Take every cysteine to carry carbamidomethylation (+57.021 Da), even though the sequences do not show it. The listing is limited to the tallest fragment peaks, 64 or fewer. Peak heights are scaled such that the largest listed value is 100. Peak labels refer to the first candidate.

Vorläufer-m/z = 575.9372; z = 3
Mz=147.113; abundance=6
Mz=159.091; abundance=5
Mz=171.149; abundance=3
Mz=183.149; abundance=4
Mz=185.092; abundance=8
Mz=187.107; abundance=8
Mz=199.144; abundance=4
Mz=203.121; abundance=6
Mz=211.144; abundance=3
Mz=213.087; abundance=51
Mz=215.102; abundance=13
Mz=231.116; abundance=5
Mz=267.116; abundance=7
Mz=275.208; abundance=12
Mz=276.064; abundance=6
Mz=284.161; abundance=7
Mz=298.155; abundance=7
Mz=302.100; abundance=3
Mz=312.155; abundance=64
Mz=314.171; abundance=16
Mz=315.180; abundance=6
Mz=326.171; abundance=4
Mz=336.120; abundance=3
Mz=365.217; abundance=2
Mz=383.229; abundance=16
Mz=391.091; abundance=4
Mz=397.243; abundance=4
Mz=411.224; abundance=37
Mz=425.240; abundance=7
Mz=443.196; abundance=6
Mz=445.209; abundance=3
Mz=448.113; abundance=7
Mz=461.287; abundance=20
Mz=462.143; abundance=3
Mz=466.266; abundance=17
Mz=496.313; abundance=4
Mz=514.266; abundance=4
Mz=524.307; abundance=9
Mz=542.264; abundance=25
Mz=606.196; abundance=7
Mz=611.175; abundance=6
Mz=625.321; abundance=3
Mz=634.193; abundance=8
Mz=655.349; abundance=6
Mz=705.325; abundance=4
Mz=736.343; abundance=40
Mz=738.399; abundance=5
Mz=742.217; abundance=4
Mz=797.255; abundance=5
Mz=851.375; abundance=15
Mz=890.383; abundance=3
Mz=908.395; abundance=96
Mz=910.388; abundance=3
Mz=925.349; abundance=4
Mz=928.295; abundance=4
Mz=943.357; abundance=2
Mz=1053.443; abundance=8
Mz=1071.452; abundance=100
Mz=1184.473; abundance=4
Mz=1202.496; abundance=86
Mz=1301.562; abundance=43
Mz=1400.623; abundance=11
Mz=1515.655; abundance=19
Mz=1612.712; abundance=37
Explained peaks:
mz,ion
147.11,y(1)
159.09,immonium W
171.15,internal-VV-28
183.15,a(2)
185.09,internal-PD-28
187.11,internal-DV-28
199.14,internal-VV
203.12,internal-VM-28
211.14,b(2)
213.09,internal-PD
215.10,internal-DV
231.12,internal-VM
275.21,y(2)
276.06,internal-DC
312.16,internal-PDV
314.17,internal-DVV
315.18,internal-WK
326.17,b(3)
336.12,internal-YGD
391.09,internal-DCD
397.24,a(4)
411.22,internal-PDVV
425.24,b(4)
445.21,internal-DVVM
448.11,internal-GDCD
461.29,y(3)
462.14,internal-CDW
496.31,a(5)
524.31,b(5)
542.26,internal-PDVVM
655.35,b(6)
705.33,internal-PDVVMY
736.34,y(5)
851.38,y(6)
890.38,y(7)-18
908.40,y(7)
1053.44,y(8)-18
1071.45,y(8)
1202.50,y(9)
1301.56,y(10)
1400.62,y(11)
1515.66,y(12)
1612.71,y(13)
Top hit: IPDVVMYGDCDWKK
Confidence in the match: 98%
Close rivals: none in contention
Chemical formula: C77H116N18O23S2
Monoisotopic mass: 1724.7902 Da
Bond coverage: 12 of 13
Measured neutral mass: 1724.790 Da
Order not fixed by the main ion series: C10-D11

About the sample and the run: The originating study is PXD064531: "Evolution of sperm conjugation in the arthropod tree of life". The sample: organism: Cuerna striata; material: spermatostyles (pooled from several males); extract: SDS-PAGE gel slice, in-gel tryptic digest; fraction: gel slice 3. The proteins had been digested by trypsin. Run on Orbitrap Fusion Lumos.